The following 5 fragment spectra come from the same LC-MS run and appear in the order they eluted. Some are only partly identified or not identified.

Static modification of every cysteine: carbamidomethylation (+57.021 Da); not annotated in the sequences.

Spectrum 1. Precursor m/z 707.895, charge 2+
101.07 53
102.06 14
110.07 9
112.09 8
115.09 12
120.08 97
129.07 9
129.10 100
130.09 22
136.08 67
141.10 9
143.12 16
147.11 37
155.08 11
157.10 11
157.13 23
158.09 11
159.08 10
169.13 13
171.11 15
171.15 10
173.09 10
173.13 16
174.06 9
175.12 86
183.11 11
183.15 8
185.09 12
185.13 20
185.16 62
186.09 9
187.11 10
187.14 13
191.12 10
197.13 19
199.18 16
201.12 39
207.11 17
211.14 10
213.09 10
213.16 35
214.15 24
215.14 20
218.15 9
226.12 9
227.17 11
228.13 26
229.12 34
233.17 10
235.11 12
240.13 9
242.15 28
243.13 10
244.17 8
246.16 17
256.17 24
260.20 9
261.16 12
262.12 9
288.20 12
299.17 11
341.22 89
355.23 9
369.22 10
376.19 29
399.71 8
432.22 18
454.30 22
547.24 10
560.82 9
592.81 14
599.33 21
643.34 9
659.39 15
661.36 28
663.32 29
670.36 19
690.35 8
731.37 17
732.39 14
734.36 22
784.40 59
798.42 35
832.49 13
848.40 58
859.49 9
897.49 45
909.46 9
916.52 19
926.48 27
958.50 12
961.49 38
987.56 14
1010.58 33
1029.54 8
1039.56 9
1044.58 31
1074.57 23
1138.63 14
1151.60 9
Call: LVQLINAGM(+15.99)NVAR
Conf.: strong
Close rivals: n/a
Mods: oxidation on M9
Bond coverage: 8 of 12
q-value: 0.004
Ions assigned: imm. Q 101.07 | imm. R-NH3 112.09 | y1-NH3+ 158.09 | y1+ 175.12 | a2+ 185.16 | b2+ 213.16 | y2+ 246.16 | internal INA 299.17 | b3+ 341.22 | internal QLI 355.23 | b4+ 454.30 | y6+ 663.32 | y7-CH4SO+ 670.36 | y7+ 734.36 | y8-CH4SO+ 784.40 | y8+ 848.40 | y9-CH4SO+ 897.49 | y9+ 961.49 | y10-CH4SO+ 1010.58 | y10+ 1074.57 | y11-CH4SO+ 1138.63

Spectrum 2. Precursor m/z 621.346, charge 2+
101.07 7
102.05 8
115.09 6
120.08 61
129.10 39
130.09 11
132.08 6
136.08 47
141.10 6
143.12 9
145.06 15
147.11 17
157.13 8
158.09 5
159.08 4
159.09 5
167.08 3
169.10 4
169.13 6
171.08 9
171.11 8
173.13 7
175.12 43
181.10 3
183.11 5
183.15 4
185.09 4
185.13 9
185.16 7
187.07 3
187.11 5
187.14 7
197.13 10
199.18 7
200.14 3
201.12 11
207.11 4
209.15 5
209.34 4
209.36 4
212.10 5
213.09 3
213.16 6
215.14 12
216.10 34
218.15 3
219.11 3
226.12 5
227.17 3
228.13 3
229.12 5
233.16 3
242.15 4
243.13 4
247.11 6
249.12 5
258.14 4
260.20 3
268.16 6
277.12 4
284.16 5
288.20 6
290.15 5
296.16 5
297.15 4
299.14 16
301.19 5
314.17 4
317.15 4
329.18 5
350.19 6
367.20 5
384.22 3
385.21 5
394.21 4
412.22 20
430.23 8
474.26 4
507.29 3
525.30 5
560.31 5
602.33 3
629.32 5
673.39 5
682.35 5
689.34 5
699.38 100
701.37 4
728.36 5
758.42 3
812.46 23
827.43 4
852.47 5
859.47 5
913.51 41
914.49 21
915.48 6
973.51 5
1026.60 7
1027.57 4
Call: SGALTLPQALDR
Conf.: very strong
Close rivals: n/a
Mods: none
Bond coverage: 9 of 11
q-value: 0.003
Ions assigned: imm. Q 101.07 | b2+ 145.06 | y1-NH3+ 158.09 | y1+ 175.12 | b3+ 216.10 | internal GAL 242.15 | y2+ 290.15 | internal PQA 297.15 | a4+ 301.19 | b4+ 329.18 | y6++ 350.19 | b5-H2O+ 412.22 | b5+ 430.23 | y4+ 474.26 | y5+ 602.33 | y6-NH3+ 682.35 | y6+ 699.38 | y7+ 812.46 | y8+ 913.51 | y9+ 1026.60

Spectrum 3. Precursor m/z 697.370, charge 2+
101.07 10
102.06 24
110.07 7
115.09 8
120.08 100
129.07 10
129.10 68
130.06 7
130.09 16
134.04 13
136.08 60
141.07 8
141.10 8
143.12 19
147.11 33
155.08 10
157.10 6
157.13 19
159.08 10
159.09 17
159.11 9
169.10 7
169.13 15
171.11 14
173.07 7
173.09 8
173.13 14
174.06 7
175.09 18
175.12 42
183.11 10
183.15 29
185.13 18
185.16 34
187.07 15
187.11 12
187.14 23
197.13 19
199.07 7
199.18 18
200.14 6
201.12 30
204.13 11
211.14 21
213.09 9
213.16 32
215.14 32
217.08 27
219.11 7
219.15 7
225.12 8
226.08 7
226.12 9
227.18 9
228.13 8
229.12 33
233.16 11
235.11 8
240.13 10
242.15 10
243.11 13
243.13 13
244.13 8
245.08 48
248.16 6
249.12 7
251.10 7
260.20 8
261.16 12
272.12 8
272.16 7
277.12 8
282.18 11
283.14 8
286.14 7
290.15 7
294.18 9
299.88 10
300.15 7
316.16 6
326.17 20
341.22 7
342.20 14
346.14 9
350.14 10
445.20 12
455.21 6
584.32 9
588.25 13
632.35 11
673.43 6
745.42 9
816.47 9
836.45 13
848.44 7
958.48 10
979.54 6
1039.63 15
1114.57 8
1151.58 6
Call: ADIDYALAEALTK
Conf.: moderate
Close rivals: n/a
Ions assigned: imm. E 102.06 | y1-H2O+ 129.10 | y1-NH3+ 130.09 | imm. Y 136.08 | y1+ 147.11 | a2+ 159.08 | b2+ 187.07 | y2+ 248.16 | a3+ 272.16 | b3+ 300.15 | y6+ 632.35 | y8+ 816.47 | y9+ 979.54

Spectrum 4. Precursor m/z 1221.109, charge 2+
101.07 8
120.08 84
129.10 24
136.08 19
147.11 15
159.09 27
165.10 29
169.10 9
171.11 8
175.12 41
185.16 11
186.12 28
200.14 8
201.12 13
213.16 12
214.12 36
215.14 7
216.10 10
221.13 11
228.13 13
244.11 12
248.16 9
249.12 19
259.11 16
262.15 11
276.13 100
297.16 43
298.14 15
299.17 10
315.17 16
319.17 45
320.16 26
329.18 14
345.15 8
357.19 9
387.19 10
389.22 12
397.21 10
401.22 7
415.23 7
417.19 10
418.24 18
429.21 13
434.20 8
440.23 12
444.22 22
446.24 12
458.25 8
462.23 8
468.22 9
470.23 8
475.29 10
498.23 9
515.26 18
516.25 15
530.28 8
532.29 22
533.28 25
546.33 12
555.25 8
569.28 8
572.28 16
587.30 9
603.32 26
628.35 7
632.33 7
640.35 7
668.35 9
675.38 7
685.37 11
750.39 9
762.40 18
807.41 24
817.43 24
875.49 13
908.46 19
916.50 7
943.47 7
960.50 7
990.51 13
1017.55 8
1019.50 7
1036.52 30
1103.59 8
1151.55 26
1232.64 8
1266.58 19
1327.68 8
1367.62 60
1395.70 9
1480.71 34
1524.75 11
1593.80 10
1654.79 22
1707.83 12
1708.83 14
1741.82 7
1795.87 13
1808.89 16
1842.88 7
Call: NVTFALDGVEYEIDLSEANITK
Conf.: very strong
Close rivals: n/a
Mods: none
Bond coverage: 17 of 21
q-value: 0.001
Ions assigned: imm. F 120.08 | y1-H2O+ 129.10 | imm. Y 136.08 | y1+ 147.11 | a2+ 186.12 | b2+ 214.12 | y2+ 248.16 | b3-H2O+ 297.16 | b3-NH3+ 298.14 | internal ANI 299.17 | b3+ 315.17 | internal TFA 320.16 | internal NIT 329.18 | b4-H2O+ 444.22 | b4+ 462.23 | y4+ 475.29 | b5-H2O+ 515.26 | b5-NH3+ 516.25 | b5+ 533.28 | y5+ 546.33 | b6-H2O+ 628.35 | y6+ 675.38 | y7+ 762.40 | y8+ 875.49 | y9+ 990.51 | y10+ 1103.59 | y11+ 1232.64 | y12+ 1395.70 | y13+ 1524.75 | y16+ 1795.87

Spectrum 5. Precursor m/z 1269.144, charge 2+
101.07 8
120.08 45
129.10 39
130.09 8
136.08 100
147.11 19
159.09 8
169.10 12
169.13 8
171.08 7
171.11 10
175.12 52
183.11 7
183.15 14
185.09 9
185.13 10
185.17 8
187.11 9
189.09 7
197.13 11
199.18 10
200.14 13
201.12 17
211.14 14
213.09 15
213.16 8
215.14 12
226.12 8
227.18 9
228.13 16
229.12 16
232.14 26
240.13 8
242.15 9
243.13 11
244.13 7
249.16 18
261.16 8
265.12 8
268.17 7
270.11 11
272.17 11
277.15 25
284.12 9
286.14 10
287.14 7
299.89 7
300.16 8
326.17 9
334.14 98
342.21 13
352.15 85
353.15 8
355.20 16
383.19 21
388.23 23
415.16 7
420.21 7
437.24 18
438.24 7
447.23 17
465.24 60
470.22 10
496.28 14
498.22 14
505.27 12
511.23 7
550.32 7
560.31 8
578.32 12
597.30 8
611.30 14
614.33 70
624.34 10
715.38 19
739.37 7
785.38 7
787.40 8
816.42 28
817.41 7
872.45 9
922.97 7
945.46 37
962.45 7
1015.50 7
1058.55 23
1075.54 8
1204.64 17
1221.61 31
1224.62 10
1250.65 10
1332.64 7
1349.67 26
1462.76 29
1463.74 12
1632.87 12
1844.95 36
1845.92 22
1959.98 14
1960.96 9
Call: STYLIDPDGIIQYIETTPEGVGR
Conf.: very strong
Close rivals: n/a
Mods: none
Bond coverage: 18 of 22
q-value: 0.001
Ions assigned: imm. Q 101.07 | imm. Y 136.08 | b2-H2O+ 171.08 | internal GI 171.11 | y1+ 175.12 | internal DP-CO 185.09 | b2+ 189.09 | internal LI-CO 199.18 | internal ID-CO 201.12 | internal DP 213.09 | internal IE-CO 215.14 | internal LI 227.18 | internal ID 229.12 | y2+ 232.14 | internal IQ 242.15 | internal IE 243.13 | internal YL-CO 249.16 | internal TY 265.12 | internal PDG 270.11 | internal YL 277.15 | internal PEG 284.12 | internal DGI 286.14 | internal TTP 300.16 | internal IDP 326.17 | b3-H2O+ 334.14 | internal LID 342.21 | b3+ 352.15 | internal PDGI 383.19 | y4+ 388.23 | a4+ 437.24 | b4-H2O+ 447.23 | b4+ 465.24 | internal PDGII 496.28 | a5+ 550.32 | b5-H2O+ 560.31 | b5+ 578.32 | y6-NH3+ 597.30 | y11++ 611.30 | y6+ 614.33 | internal PDGIIQ 624.34 | y7+ 715.38 | y8+ 816.42 | y17++ 922.97 | y9+ 945.46 | b9+ 962.45 | y10+ 1058.55 | b10+ 1075.54 | y11+ 1221.61 | y12-NH3+ 1332.64 | y12+ 1349.67 | y13+ 1462.76 | y15+ 1632.87 | y17+ 1844.95 | y18+ 1959.98

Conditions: The proteins had been digested by trypsin. Measured on Q Exactive HF.